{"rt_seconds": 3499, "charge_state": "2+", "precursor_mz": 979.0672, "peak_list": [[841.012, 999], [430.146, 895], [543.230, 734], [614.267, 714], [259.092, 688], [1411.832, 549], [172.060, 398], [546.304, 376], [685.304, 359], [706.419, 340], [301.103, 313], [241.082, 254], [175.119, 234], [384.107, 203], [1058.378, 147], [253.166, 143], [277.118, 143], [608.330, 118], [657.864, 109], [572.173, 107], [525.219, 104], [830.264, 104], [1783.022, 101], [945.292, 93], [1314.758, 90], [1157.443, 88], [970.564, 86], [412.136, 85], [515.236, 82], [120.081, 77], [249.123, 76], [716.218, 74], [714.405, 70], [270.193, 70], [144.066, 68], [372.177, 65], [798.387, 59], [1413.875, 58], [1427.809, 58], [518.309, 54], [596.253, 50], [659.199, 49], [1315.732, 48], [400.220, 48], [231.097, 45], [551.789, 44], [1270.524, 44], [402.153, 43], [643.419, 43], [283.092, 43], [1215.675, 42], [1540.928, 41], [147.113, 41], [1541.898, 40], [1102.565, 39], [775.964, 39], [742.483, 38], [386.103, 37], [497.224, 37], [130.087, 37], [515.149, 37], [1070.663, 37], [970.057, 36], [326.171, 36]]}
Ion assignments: 175.119 = y_1, 643.419 = y_5, 742.483 = y_6, 1070.663 = y_9, 1411.832 = y_12, 706.419 = y_12^2+, 841.012 = y_14^2+, 277.118 = b_2, 546.304 = b_4, 1102.565 = b_9, 551.789 = b_9^2+, 608.330 = b_10^2+, 657.864 = b_11^2+, 1427.809 = b_12, 714.405 = b_12^2+, 1783.022 = b_15, 400.220 = y_3-NH3, 775.964 = y_13-NH3^2+, 249.123 = a_2, 518.309 = a_4, 970.057 = precursor-H2O^2+, 970.564 = precursor-NH3^2+, 120.081 = imm F
Match: FEIRPPFSQLVLLLER - secure
Modified residues: none
Calculated monoisotopic mass: 1956.1197 Da
Cleavages seen: 8 of 15

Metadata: The sample was taken from Homo sapiens. Peptides were generated by digestion with trypsin. Fragmentation = HCD.